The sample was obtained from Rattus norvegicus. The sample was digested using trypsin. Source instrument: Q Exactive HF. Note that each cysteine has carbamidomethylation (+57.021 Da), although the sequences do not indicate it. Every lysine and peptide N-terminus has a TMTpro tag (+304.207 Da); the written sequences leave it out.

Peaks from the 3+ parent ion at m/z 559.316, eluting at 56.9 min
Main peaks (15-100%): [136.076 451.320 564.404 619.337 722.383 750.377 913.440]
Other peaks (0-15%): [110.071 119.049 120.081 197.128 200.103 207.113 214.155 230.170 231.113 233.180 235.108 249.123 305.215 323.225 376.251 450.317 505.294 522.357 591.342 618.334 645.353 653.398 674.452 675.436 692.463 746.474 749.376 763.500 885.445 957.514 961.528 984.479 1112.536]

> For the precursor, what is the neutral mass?
The value is 1674.926 Da, the product of (m/z − 1.00728) and 3.

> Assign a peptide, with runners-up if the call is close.
AENMYAQIK
Probability correct: 99%

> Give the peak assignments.
* 451.320 = y1
* 564.404 = y2
* 692.463 = y3
* 763.500 = y4
* 376.251 = b1
* 505.294 = b2
* 619.337 = b3
* 750.377 = b4
* 913.440 = b5
* 984.479 = b6
* 1112.536 = b7
* 674.452 = y3-H2O
* 675.436 = y3-NH3
* 746.474 = y4-NH3
* 591.342 = a3
* 722.383 = a4
* 885.445 = a5
* 200.103 = int(AQ)
* 207.113 = int(YA-CO)
* 235.108 = int(YA)
* 136.076 = Imm-Y
* 305.215 = intact tag

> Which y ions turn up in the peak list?
y1, y2, y3 and y4.